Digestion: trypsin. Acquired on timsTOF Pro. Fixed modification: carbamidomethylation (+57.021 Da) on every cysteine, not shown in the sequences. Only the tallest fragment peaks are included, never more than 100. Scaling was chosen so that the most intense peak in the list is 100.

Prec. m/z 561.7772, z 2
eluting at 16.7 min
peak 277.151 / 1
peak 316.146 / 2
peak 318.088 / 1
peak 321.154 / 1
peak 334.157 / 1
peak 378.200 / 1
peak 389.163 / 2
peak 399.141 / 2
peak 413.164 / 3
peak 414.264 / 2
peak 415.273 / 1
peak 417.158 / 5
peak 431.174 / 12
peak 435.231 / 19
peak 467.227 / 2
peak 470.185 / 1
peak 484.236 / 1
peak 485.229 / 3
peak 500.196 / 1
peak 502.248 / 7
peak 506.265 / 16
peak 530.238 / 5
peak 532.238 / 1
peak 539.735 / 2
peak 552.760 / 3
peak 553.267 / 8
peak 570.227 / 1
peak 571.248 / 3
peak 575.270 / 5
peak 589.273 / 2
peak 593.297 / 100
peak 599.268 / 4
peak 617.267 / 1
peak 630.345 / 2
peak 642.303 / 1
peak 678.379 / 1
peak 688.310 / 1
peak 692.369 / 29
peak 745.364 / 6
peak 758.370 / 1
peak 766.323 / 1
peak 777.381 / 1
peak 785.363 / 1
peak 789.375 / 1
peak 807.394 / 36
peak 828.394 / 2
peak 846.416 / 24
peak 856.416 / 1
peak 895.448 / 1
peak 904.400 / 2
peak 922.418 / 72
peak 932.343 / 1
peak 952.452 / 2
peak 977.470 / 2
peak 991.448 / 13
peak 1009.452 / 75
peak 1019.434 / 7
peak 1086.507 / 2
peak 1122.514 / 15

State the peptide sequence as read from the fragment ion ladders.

The 2+ precursor at m/z 561.7772 corresponds to a neutral mass of 1121.540 Da.

y ladder as read from the C-terminus, with water plus a proton (19.018) as the base:
y? 435.231: +416.213 = an unresolved gap
y? 506.265: +71.034 = A
y? 593.297: +87.032 = S
y? 692.369: +99.072 = V
y? 807.394: +115.025 = D
y? 922.418: +115.024 = D
y? 1009.452: +87.034 = S
From the end of the y ladder to the whole peptide (MH+): 113.10 = L/I

b series, N-terminal end first, starting from the mass of a proton (1.007):
b? 316.146: +315.139 = possibly E + W (order not shown)
b? 431.174: +115.028 = D
b? 530.238: +99.064 = V
b? 617.267: +87.029 = S
b? 688.310: +71.043 = A
b? 785.363: +97.053 = P
Going from the last b ion to the whole peptide (MH+ minus water): 319.17 = possibly R + Y (order not shown)

What the steps support is LSDDVSAP<gap 319.17>; they leave the rest open. Each L may be isoleucine.

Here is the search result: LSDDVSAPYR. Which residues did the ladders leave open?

YR weighs 319.164, for the gap of 319.17.
Calculated mass 1121.535 Da; observed 1121.540 Da.

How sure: 0.90
Fragment matches: y5 593.297 | y9 1009.452 | y8 922.418 | y7 807.394 | y6 692.369 | y3 435.231 | y4 506.265 | y9-H2O 991.448 | b4 431.174 | precursor-NH3^2 553.267 | a5 502.248 | b5 530.238 | int SDDV 417.158 | b6-H2O 599.268 | b4-H2O 413.164 | precursor-H2O^2 552.760 | b3 316.146 | a6 589.273 | y8-H2O 904.400 | int SDD 318.088 | b6 617.267 | b8 785.363 | y2-NH3 321.154 | y7-H2O 789.375 | b7 688.310